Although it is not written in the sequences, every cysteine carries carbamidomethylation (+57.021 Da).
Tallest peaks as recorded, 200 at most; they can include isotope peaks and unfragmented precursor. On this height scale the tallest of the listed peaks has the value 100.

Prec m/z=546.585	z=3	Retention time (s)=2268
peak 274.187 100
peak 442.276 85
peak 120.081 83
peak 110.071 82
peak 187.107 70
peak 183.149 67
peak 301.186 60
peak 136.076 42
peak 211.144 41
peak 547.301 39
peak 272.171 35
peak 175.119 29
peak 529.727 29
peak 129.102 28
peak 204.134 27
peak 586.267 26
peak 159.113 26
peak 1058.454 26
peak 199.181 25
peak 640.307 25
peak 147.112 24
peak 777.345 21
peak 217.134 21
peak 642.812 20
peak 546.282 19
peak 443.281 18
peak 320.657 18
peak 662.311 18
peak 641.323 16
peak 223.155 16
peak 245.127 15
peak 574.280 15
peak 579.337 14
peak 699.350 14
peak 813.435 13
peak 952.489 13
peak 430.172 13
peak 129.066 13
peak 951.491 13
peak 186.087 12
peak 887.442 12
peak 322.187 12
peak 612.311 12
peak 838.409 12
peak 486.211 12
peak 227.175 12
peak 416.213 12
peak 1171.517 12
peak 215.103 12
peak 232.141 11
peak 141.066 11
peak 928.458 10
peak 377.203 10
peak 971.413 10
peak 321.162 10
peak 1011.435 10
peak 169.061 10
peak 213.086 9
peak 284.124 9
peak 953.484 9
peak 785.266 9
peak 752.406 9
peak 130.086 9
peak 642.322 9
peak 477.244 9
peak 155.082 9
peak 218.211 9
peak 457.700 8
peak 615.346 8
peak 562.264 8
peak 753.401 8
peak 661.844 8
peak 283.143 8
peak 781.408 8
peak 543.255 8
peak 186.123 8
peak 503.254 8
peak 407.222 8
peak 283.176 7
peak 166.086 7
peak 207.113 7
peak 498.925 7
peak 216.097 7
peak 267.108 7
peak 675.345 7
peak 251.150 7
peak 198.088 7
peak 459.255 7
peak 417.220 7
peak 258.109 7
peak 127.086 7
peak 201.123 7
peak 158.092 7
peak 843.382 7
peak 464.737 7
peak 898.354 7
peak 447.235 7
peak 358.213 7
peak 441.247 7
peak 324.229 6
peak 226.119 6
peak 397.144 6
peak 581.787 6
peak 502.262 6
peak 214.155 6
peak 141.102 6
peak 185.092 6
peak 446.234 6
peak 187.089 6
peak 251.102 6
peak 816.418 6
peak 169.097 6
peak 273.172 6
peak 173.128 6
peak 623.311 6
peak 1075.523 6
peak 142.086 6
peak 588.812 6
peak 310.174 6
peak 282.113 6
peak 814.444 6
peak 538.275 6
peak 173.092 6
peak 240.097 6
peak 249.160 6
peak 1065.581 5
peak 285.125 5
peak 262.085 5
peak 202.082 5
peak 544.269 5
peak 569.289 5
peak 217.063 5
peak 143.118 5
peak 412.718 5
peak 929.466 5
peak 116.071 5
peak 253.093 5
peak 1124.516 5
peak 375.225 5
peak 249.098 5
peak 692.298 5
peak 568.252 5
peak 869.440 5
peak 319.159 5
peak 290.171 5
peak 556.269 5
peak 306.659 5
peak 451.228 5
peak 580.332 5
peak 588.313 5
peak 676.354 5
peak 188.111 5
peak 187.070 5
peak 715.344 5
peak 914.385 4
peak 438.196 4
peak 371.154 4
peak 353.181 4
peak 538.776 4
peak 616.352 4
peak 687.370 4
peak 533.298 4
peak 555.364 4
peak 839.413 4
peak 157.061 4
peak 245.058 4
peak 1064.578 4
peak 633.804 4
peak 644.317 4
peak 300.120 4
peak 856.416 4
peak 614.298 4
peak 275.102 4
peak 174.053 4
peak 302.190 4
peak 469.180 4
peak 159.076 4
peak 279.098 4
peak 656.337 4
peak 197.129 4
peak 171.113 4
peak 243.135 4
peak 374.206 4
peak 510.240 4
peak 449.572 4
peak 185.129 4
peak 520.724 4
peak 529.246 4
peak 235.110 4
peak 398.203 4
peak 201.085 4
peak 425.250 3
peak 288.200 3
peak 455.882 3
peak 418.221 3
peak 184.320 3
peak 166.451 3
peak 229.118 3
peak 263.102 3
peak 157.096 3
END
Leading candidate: DVM[Oxidation]NSFDSFHPIGR
ID confidence: near certain, 99%
Lower-ranked matches: none found
Elemental formula: C71H104N20O23S; Monoisotopic mass: 1636.7304 Da; Explained intensity: 22%; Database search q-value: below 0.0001; Precursor neutral mass: 1636.733 Da; Residues whose order the peaks leave open: D1-V2, M3-N4, S8-F9, P11-I12
Fragment annotation:
y4 442.276
imm F 120.081
imm H 110.071
a2 187.107
y1 175.119
y4 isotope 443.281
y5 579.337
y7 813.435
b2 215.103
y2 232.141
y8 928.458
y7++ 407.222
y1-NH3 158.092
y8++ 464.737
y10++ 581.787
y9 1075.523
y7 isotope 814.444
y9++ 538.275
y8 isotope 929.466
y5++ 290.171
a2 isotope 188.111
y9++ isotope 538.776
y4-NH3 425.250

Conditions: Proteolytic enzyme: trypsin. Instrument used: Q Exactive. Fragmentation used: HCD.